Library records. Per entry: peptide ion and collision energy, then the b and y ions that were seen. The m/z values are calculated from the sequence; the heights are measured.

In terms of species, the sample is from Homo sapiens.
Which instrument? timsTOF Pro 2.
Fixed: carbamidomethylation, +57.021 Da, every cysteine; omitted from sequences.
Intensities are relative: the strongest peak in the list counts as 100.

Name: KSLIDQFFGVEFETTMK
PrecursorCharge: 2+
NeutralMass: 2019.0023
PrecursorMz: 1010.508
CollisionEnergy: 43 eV
832.456 ... 100 (b7)
1463.688 ... 100 (y12)
979.525 ... 98 (b8)
1036.546 ... 96 (b9)
756.360 ... 89 (y6)
480.249 ... 85 (y4)
557.329 ... 82 (b5)
1041.492 ... 80 (y9)
1188.561 ... 63 (y10)
1578.714 ... 55 (y13)
885.402 ... 40 (y7)

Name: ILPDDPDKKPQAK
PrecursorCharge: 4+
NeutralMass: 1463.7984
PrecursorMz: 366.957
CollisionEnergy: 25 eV
407.743 ... 100 (y7++)
456.269 ... 89 (y8++)
619.822 ... 58 (y11++)
443.261 ... 53 (y4)
1026.558 ... 52 (y9)
814.478 ... 39 (y7)
911.531 ... 28 (y8)
1141.585 ... 22 (y10)

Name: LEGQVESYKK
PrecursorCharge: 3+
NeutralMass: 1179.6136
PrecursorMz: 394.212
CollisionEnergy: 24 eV
534.272 ... 100 (y9++)
469.751 ... 95 (y8++)
300.155 ... 77 (b3)
525.303 ... 71 (y4)
654.346 ... 64 (y5)
428.214 ... 62 (b4)
938.494 ... 42 (y8)
753.414 ... 35 (y6)
438.271 ... 16 (y3)

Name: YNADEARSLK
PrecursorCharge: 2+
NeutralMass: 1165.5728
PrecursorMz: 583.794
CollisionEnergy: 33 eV
818.437 ... 100 (y7)
889.474 ... 97 (y8)
278.114 ... 60 (b2)
703.410 ... 56 (y6)
1003.517 ... 47 (y9)
574.367 ... 34 (y5)
1020.474 ... 26 (b9)
503.330 ... 19 (y4)
349.151 ... 15 (b3)
347.229 ... 13 (y3)
464.178 ... 10 (b4)
593.220 ... 10 (b5)
664.257 ... 10 (b6)
260.197 ... 7 (y2)
907.390 ... 7 (b8)
820.358 ... 3 (b7)

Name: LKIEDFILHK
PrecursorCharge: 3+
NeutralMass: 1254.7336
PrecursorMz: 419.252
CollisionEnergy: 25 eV
510.340 ... 100 (y4)
746.408 ... 89 (b6)
397.256 ... 86 (y3)
571.832 ... 74 (y9++)
1014.562 ... 56 (y8)
599.340 ... 52 (b5)
657.408 ... 49 (y5)
901.478 ... 49 (y7)
284.172 ... 48 (y2)
772.435 ... 18 (y6)

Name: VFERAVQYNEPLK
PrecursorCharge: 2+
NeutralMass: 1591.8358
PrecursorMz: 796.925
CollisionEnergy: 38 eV
260.197 ... 100 (y2)
1236.601 ... 99 (b10)
376.187 ... 77 (b3)
357.250 ... 74 (y3)
1446.738 ... 70 (b12)
600.335 ... 66 (y5)
702.393 ... 66 (b6)
532.288 ... 50 (b4)
830.452 ... 36 (b7)

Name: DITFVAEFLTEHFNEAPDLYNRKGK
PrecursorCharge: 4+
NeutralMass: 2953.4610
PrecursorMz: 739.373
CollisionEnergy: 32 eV
765.437 ... 100 (y6)
844.929 ... 90 (y14++)
581.322 ... 86 (y10++)
330.166 ... 84 (b3)
909.450 ... 84 (y15++)
959.974 ... 84 (y16++)
488.330 ... 79 (y4)
477.234 ... 77 (b4)
776.399 ... 74 (y13++)
1190.090 ... 69 (y20++)
229.118 ... 67 (b2)
576.303 ... 66 (b5)
1090.050 ... 61 (y18++)
1016.516 ... 50 (y17++)
1551.791 ... 47 (y13)
1290.680 ... 44 (y11)
602.373 ... 35 (y5)
1154.572 ... 35 (y19++)
1090.600 ... 32 (y9)
776.383 ... 24 (b7)